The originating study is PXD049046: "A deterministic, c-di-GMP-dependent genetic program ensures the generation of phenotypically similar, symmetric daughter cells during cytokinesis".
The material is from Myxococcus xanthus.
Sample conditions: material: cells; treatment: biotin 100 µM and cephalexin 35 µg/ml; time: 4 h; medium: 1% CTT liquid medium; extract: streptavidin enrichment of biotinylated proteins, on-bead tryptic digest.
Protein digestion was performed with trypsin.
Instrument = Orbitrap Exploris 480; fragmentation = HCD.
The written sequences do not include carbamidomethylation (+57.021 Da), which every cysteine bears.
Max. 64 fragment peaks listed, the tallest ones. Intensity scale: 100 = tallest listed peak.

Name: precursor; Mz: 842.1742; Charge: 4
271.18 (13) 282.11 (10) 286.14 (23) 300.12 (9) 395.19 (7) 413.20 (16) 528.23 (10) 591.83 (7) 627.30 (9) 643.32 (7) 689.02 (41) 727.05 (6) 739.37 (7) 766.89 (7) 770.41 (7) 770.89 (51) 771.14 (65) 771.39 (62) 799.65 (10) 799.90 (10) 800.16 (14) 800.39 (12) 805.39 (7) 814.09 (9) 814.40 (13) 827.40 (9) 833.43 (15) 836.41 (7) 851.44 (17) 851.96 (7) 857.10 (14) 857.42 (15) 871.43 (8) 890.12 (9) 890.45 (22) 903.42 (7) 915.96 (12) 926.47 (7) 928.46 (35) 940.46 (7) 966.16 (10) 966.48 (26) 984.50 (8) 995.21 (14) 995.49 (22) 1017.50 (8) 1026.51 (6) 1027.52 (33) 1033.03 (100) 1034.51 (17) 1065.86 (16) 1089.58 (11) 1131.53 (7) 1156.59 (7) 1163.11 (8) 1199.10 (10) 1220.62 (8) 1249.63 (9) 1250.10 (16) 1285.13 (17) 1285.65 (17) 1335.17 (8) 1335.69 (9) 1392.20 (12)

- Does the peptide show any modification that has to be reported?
  None.

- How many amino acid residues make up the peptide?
  It has 30 residues.

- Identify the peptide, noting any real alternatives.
  AVDPSLDVEDFIPHEYNLEVSSPGVDRPLR - near certain

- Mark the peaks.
  1033.03 [y18 2+]; 771.14 [y27 4+ 13C]; 771.39 [y27 4+ 13C2]; 770.89 [y27 4+]; 689.02 [y18 3+]; 928.46 [y24 3+]; 1027.52 [y27 3+]; 286.14 [b3]; 890.45 [y23 3+ 13C]; 1285.13 [y22 2+]; 851.44 [y15 2+]; 413.20 [int. DPSL]; 1065.86 [y28 3+]; 857.10 [y22 3+]; 271.18 [y4 2+]; 915.96 [y16 2+]; 1392.20 [y24 2+]; 1089.58 [y19 2+]; 966.16 [y25 3+]; 282.11 [int. DPS-H2O]; 799.65 [y28 4+]; 799.90 [y28 4+ 13C]; 300.12 [int. DPS]; 890.12 [y23 3+]; 814.09 [y21 3+]; 984.50 [y17 2+]; 1220.62 [y21 2+]; 1163.11 [y20 2+]; 591.83 [y11 2+]